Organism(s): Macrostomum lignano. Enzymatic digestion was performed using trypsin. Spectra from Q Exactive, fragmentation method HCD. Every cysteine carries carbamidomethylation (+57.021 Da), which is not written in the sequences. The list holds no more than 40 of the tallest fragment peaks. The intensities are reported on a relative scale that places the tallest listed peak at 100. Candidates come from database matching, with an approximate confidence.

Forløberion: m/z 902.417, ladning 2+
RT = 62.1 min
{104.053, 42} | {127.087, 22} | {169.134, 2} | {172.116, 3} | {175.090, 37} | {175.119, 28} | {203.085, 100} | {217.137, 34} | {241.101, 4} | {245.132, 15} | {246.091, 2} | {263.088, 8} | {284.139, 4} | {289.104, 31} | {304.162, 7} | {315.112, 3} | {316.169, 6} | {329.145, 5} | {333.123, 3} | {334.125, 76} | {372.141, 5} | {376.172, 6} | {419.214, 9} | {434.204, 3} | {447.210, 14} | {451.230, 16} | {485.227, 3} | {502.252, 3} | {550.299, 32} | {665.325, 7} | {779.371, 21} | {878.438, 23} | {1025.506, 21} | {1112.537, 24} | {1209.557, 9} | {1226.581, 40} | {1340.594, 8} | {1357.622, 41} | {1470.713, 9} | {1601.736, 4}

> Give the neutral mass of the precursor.
A neutral mass of 1802.819 Da follows from (m/z − 1.00728) × 2.

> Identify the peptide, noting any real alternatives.
AMMIMNSFVNDVFER - 0.99

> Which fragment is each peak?
203.085 → b2
334.125 → b3
104.053 → M immonium
1357.622 → y11
1226.581 → y10
175.090 → a2
217.137 → int. MI-CO
550.299 → y4
175.119 → y1
1112.537 → y9
878.438 → y7
779.371 → y6
1025.506 → y8
451.230 → y3
245.132 → int. MI
447.210 → b4
1470.713 → y12
419.214 → a4
1209.557 → y10-NH3
1340.594 → y11-NH3
263.088 → int. MM
665.325 → y5
304.162 → y2
376.172 → int. MMI
329.145 → int. VND
1601.736 → y13
434.204 → y3-NH3
333.123 → int. MNS
315.112 → int. MNS-H2O
246.091 → int. MN